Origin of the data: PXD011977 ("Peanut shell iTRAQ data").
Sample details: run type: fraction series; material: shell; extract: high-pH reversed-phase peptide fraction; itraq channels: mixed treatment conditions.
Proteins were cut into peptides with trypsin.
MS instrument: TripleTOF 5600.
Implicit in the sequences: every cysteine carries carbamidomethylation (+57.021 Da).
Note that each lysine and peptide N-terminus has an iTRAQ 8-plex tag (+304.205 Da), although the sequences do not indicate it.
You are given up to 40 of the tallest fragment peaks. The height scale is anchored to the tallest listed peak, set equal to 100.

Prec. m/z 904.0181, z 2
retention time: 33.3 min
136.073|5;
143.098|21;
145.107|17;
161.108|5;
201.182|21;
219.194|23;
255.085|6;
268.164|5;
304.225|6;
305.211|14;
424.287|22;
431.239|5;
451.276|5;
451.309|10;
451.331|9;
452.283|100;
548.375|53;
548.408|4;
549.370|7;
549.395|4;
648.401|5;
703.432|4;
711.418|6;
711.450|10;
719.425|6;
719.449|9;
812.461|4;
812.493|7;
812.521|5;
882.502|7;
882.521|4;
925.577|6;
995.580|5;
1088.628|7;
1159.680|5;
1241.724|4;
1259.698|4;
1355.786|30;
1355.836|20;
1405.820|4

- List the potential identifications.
  - FPVAYITYPK | 99%

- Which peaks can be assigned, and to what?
  PVA internal 268.164
tag ion 305.211
a1 424.287
b1 452.283
y2 548.375
b3 648.401
b4 719.449
y4 812.493
b5 882.502
y5 925.577
b6 995.580
y6 1088.628
y7 1159.680
y8-NH3 1241.724
b8 1259.698
y9 1355.786

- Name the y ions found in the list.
  y2, y4, y5, y6, y7 and y9.

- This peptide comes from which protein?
  Subtilisin-like protease SBT5.3 (Ahy_A04g021562, A0A445DKS8), residues 479 to 488 (other genes whose proteins hold it: 1).